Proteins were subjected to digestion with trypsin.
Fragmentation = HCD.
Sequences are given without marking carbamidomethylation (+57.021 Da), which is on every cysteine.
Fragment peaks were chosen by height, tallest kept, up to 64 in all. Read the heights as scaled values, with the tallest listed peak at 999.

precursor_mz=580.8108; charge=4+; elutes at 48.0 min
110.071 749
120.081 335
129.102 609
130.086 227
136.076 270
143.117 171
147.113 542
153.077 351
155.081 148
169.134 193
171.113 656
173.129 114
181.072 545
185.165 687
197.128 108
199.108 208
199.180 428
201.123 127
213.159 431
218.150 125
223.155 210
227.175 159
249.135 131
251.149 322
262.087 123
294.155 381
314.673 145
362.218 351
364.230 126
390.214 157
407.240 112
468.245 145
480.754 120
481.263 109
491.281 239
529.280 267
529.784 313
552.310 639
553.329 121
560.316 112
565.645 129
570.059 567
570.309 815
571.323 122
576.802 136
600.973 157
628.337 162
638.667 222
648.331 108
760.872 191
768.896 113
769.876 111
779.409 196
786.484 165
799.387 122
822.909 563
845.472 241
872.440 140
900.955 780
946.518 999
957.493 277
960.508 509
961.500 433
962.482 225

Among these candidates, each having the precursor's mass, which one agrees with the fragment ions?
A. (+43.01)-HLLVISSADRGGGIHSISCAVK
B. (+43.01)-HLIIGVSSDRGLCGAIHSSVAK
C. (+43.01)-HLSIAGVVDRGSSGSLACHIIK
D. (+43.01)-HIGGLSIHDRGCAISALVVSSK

The answer is B.

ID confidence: highly likely, 90%
Annotated peaks: y1 147.113, y2 218.150, y5 491.281, y6 628.337, y6^2 314.673, y16^2 822.909, y17^2 872.440, y18^2 900.955, y18^3 600.973, y19^2 957.493, y19^3 638.667, b1 181.072, b2 294.155, b3 407.240, y1-H2O 129.102, y1-NH3 130.086, y2-NH3 201.123, a1 153.077, H immonium 110.071